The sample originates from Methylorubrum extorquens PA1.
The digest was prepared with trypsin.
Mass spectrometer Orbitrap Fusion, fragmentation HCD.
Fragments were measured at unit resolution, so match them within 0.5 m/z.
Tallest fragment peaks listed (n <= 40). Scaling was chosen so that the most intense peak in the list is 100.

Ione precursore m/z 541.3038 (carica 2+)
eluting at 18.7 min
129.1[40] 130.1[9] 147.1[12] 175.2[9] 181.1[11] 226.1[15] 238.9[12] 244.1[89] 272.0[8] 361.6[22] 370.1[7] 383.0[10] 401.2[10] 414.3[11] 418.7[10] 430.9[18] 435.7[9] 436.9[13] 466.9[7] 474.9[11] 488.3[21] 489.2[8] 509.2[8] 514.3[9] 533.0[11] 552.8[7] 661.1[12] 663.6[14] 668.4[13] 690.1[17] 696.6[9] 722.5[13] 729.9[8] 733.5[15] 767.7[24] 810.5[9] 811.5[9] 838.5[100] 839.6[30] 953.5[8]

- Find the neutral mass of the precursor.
  Neutral mass = 2 × (m/z − 1.00728) = 1080.593 Da.

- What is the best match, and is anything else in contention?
  GPLRDEVAPK (prob. 99%)

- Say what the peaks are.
  838.5 b8
244.1 y2
129.1 y1-H2O
839.6 b8 isotope
226.1 y2-H2O
668.4 b6
147.1 y1
414.3 y4

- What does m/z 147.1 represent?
  The ion y1 gives the peak at m/z 147.1; it corresponds to the last residue (K), charge 1+.

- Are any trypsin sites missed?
  1; cleavage was missed after R4.

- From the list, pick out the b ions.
  b6 and b8.

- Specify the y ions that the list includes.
  y1, y2 and y4.